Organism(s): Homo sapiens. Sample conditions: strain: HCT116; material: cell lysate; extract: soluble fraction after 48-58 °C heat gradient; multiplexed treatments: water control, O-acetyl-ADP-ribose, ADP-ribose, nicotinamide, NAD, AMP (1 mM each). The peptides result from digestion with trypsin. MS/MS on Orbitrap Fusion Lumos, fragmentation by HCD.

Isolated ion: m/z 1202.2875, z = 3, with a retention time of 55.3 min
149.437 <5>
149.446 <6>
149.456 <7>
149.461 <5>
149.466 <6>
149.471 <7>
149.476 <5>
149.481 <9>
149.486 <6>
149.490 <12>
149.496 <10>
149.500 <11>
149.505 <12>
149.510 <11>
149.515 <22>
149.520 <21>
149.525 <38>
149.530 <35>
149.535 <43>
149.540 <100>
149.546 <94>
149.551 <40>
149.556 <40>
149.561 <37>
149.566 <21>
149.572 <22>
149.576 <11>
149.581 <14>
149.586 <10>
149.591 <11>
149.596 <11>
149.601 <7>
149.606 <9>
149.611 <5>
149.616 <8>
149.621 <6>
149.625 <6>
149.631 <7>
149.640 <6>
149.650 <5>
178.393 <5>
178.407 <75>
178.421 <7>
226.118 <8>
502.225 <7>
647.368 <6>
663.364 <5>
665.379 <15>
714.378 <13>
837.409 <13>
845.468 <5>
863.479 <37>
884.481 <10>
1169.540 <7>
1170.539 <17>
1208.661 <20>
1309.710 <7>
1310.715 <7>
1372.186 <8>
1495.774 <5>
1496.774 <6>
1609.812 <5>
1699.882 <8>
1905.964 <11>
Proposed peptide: (+304.21)-TASTPTPPQTGGGLEPQANGETPQVAVIVRPDD - probable
Modified residues: a TMTpro tag on the N-terminus | Elemental formula: C148[13C]7H251N41[15N]2O55 | Monoisotopic mass: 3603.8341 Da | Explained intensity: 15% | Peptide ends: one end was not made by the enzyme | Stretches of unproven order: T1-T4, P5-T6, P7-E15, P16-A18, G20-E21, P23-V25, A26-V27, I28-V29, R30-D33
Peaks accounted for:
149.437 <5> = ?
149.446 <6> = ?
149.456 <7> = ?
149.461 <5> = ?
149.466 <6> = ?
149.471 <7> = ?
149.476 <5> = ?
149.481 <9> = ?
149.486 <6> = ?
149.490 <12> = ?
149.496 <10> = ?
149.500 <11> = ?
149.505 <12> = ?
149.510 <11> = ?
149.515 <22> = ?
149.520 <21> = ?
149.525 <38> = ?
149.530 <35> = ?
149.535 <43> = ?
149.540 <100> = ?
149.546 <94> = ?
149.551 <40> = ?
149.556 <40> = ?
149.561 <37> = ?
149.566 <21> = ?
149.572 <22> = ?
149.576 <11> = ?
149.581 <14> = ?
149.586 <10> = ?
149.591 <11> = ?
149.596 <11> = ?
149.601 <7> = ?
149.606 <9> = ?
149.611 <5> = ?
149.616 <8> = ?
149.621 <6> = ?
149.625 <6> = ?
149.631 <7> = ?
149.640 <6> = ?
149.650 <5> = ?
178.393 <5> = ?
178.407 <75> = ?
178.421 <7> = ?
226.118 <8> = ?
502.225 <7> = y4
647.368 <6> = b4-H2O
663.364 <5> = ?
665.379 <15> = b4
714.378 <13> = y6
837.409 <13> = ?
845.468 <5> = b6-H2O
863.479 <37> = b6
884.481 <10> = y8
1169.540 <7> = ?
1170.539 <17> = ?
1208.661 <20> = y11
1309.710 <7> = y12
1310.715 <7> = y12 isotope
1372.186 <8> = ?
1495.774 <5> = y14
1496.774 <6> = y14 isotope
1609.812 <5> = y15
1699.882 <8> = b15
1905.964 <11> = y18